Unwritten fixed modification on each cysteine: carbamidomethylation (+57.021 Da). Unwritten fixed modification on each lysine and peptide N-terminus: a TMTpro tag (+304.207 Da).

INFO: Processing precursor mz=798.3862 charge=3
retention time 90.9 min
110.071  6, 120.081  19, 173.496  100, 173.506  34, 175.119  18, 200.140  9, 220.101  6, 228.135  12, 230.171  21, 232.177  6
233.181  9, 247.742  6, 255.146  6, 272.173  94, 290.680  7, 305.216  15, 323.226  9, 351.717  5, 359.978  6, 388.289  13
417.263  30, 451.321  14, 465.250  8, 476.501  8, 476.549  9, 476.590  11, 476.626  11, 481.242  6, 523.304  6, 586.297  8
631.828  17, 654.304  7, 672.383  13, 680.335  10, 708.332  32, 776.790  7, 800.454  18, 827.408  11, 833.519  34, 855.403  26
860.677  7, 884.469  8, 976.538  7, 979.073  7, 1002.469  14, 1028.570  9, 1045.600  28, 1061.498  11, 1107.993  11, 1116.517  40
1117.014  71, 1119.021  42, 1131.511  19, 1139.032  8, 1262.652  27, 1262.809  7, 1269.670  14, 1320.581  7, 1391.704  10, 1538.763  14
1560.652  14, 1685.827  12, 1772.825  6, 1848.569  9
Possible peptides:
#1 CNEFFEGCPDKEPR, probability 0.99
Modified residues: only the fixed ones | Mass error: -2.9 ppm | Explained intensity: 44% | Bond coverage: 9 of 13 | Source protein: Protein S100-A4 (S100a4, P07091) | Protein's organism: Mus musculus | Peptide ends: one end was not made by the enzyme | Residues the ladder does not order: N2-E3, G7-C8, P9-D10, K11-E12
Explained peaks: y2 at 272.173; y4 at 833.519; b3 at 708.332; y4(2+) at 417.263; y6 at 1045.600; y8 at 1262.652; b4 at 855.403; imm F at 120.081; b6 at 1131.511; y1 at 175.119; y8(2+) at 631.828; whole tag at 305.216; b5 at 1002.469; b10 at 1560.652; y10 at 1538.763; y11 at 1685.827; a4 at 827.408; b12(2+) at 1061.498; a3 at 680.335; y9 at 1391.704; y6-17 at 1028.570; b1 at 465.250; y6(2+) at 523.304; y2-17 at 255.146

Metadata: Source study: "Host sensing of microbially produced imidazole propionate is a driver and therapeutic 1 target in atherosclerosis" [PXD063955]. The sample was sourced from Mus musculus. Proteins were subjected to digestion with trypsin. Run on Orbitrap Fusion, fragmented with HCD.